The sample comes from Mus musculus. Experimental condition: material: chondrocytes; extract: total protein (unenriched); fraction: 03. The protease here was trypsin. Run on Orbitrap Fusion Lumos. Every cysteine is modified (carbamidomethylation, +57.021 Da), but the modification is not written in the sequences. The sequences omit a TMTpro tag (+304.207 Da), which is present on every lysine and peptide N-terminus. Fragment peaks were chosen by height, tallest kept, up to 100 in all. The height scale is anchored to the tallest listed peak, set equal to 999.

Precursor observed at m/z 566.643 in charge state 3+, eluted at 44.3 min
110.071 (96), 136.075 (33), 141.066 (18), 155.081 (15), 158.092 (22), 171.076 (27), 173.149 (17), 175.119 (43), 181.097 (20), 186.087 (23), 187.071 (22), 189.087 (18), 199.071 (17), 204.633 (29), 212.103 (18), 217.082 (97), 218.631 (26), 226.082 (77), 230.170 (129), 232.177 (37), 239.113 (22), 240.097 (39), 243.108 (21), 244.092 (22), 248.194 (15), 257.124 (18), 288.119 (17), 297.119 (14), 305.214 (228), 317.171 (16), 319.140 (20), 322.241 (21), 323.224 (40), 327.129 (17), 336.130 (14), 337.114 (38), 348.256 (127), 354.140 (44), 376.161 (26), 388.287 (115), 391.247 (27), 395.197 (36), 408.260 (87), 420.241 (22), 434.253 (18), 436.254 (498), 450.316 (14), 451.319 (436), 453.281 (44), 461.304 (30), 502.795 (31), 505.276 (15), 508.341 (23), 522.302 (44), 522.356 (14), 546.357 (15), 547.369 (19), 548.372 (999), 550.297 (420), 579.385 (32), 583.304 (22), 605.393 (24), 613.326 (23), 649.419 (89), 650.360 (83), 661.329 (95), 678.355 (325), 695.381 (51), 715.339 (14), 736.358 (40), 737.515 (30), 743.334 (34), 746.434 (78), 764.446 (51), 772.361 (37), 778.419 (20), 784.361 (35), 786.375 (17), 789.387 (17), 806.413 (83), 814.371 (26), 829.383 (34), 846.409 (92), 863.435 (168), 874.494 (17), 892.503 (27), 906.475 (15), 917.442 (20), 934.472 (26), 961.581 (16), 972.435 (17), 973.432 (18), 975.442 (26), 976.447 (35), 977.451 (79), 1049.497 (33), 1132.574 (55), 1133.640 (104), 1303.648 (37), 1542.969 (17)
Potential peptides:
1. MNQQGADTPK: 99%
Modifications: only the fixed ones | Chemical formula: C59[13C]14H122N16[15N]4O23S | Monoisotopic mass: 1696.9063 Da | Share of listed intensity explained: 65% | Bond coverage: 9 of 9 | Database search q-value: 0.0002 | Species: Mus musculus | Residues the ladder does not order: none
Explained peaks:
ion	m/z
y2	548.372
b1	436.254
y1	451.319
b2	550.297
b3	678.355
tag ion	305.214
b5	863.435
int. DT	217.082
b3-NH3	661.329
b5-NH3	846.409
y3	649.419
a1	408.260
a3	650.360
b4	806.413
y4-H2O	746.434
y4	764.446
a2	522.302
b7	1049.497
y6	892.503
b6	934.472
int. QG	186.087
int. GAD	244.092
int. AD	187.071
int. QG-CO	158.092
int. NQ	243.108
a4	778.419
b6-NH3	917.442
int. QQ	257.124
int. DT-CO	189.087
y6-H2O	874.494
int. DT-H2O	199.071
b4-NH3	789.387
int. ADT	288.119
a6	906.475